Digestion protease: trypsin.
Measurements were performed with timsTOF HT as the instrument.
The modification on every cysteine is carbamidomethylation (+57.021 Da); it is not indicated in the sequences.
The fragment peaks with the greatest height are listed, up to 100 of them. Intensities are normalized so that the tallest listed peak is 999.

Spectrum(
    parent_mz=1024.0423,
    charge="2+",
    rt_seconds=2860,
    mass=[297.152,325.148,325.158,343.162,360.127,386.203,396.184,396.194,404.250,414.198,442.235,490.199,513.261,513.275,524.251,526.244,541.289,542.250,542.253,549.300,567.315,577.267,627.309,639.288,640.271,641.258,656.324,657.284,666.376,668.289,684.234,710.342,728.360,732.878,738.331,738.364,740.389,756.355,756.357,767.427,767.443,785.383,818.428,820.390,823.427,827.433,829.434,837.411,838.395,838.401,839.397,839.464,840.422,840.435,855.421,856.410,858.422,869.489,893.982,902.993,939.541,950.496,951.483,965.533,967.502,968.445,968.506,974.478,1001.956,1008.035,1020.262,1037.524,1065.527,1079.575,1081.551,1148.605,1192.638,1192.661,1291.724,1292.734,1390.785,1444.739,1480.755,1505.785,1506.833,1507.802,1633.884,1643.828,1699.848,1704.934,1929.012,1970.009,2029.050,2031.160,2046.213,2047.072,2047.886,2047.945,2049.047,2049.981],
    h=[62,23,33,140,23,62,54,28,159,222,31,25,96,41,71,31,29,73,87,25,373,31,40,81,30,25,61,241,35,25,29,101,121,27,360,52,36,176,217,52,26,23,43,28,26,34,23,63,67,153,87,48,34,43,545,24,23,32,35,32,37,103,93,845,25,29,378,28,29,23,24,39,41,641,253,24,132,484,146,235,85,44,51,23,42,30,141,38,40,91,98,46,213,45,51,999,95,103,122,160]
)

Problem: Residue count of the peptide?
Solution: Length: 19 residues.

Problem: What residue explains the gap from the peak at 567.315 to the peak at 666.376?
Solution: The gap is 99.061, which matches valine (V), residue mass 99.068.

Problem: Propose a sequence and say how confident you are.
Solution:
  ENVAQDVVLNPTTVYGISK, secure, 99%

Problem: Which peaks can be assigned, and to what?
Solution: b3-H2O+ = 325.148 | b3+ = 343.162 | a4+ = 386.203 | b4-H2O+ = 396.184 | y4+ = 404.250 | b4+ = 414.198 | b5-H2O+ = 524.251 | b5+ = 542.253 | y5-H2O+ = 549.300 | y5+ = 567.315 | b6+ = 657.284 | y6+ = 666.376 | a7+ = 728.360 | b7+ = 756.355 | y7+ = 767.427 | b8-H2O+ = 837.411 | b8-NH3+ = 838.395 | b8+ = 855.421 | y17-NH3++ = 893.982 | b9-H2O+ = 950.496 | b9-NH3+ = 951.483 | y9+ = 965.533 | b9+ = 968.506 | b10-NH3+ = 1065.527 | y10+ = 1079.575 | y11+ = 1192.661 | y12+ = 1291.724 | y13+ = 1390.785 | b14+ = 1480.755 | y15+ = 1633.884 | b15+ = 1643.828 | y16+ = 1704.934 | prec+ = 2047.072

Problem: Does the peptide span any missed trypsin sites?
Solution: The peptide contains none.

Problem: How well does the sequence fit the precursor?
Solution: The calculated m/z comes out at 1024.0389, for an error of +3.3 ppm.

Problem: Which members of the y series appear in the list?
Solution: y4, y5, y6, y7, y9, y10, y11, y12, y13, y15 and y16.

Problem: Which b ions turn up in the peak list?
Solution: b3, b4, b5, b6, b7, b8, b9, b14 and b15.